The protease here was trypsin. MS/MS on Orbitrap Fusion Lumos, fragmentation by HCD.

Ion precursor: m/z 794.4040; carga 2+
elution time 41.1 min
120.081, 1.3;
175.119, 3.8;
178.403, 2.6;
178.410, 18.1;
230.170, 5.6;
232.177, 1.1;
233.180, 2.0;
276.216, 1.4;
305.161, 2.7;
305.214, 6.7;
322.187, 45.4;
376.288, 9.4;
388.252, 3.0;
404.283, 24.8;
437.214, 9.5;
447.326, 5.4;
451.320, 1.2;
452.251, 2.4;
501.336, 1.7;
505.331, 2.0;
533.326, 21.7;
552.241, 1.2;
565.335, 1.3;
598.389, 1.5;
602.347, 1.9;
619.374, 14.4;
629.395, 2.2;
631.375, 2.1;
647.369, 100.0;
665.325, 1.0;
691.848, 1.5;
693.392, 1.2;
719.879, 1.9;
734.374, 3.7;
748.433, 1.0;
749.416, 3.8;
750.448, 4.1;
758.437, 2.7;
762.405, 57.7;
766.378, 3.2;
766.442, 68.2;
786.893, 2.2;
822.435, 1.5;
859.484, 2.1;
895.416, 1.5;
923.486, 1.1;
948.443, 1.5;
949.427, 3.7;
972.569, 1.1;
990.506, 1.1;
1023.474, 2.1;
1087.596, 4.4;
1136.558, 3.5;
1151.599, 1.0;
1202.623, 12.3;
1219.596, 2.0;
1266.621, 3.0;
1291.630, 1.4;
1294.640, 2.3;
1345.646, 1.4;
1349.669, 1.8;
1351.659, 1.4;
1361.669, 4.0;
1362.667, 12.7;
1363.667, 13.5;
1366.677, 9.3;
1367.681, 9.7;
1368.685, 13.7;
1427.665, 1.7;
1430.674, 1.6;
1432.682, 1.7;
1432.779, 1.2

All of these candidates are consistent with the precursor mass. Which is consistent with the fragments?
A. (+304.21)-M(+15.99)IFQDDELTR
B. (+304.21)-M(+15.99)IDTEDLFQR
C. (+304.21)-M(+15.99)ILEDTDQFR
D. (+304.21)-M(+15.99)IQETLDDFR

D: (+304.21)-M(+15.99)IQETLDDFR.

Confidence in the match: firm, 99%
Annotation: 762.405 parent-CH4SO++ | 322.187 y2 | 1202.623 b8-CH4SO | 437.214 y3 | 305.214 intact tag | 1087.596 b7-CH4SO | 175.119 y1 | 1136.558 y9 | 766.378 y6 | 1266.621 b8 | 305.161 y2-NH3 | 758.437 b4-CH4SO | 452.251 b1 | 629.395 b3-CH4SO | 1023.474 y8 | 859.484 b5-CH4SO | 501.336 b2-CH4SO | 895.416 y7 | 822.435 b4 | 120.081 imm F | 565.335 b2 | 693.392 b3 | 552.241 y4 | 923.486 b5 | 972.569 b6-CH4SO | 665.325 y5 | 1151.599 b7